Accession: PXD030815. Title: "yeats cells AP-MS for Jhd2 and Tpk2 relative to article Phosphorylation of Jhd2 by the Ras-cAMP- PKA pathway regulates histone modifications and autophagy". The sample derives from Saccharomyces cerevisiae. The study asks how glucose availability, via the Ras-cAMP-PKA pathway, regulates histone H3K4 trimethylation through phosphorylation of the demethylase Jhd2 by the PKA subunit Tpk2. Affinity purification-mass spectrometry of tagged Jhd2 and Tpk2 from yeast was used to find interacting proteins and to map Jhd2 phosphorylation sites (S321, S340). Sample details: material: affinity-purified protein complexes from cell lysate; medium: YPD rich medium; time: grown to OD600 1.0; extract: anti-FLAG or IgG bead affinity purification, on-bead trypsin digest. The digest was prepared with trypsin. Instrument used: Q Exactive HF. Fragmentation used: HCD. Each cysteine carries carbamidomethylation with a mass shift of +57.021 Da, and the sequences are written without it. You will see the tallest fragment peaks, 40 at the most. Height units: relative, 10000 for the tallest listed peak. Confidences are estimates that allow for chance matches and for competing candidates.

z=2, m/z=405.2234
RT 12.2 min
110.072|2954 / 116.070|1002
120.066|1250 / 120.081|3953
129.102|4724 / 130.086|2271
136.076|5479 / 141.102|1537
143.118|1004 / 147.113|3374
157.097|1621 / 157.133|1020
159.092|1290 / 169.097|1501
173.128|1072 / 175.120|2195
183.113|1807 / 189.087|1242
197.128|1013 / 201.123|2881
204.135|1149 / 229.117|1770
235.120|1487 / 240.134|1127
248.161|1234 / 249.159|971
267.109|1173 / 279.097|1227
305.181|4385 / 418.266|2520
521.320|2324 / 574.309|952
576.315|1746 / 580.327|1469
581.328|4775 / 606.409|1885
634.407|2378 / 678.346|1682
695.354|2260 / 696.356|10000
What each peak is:
147.113  y1+
248.161  y2+
305.181  y3+
418.266  y4+
581.328  y5+
696.356  y6+
229.117  b2+
129.102  y1-H2O+
130.086  y1-NH3+
678.346  y6-H2O+
201.123  a2+
279.097  int(DY)
136.076  imm(Y)
Possible sequences:
#1 IDYLGTK, probability 0.99
Formula: C37H60N8O12; Precursor mass error: -1.0 ppm; Bond coverage: 6 of 6; From protein: Proteasome subunit beta type-4 (PRE1, P22141); Species: Saccharomyces cerevisiae; Residues whose order the peaks leave open: none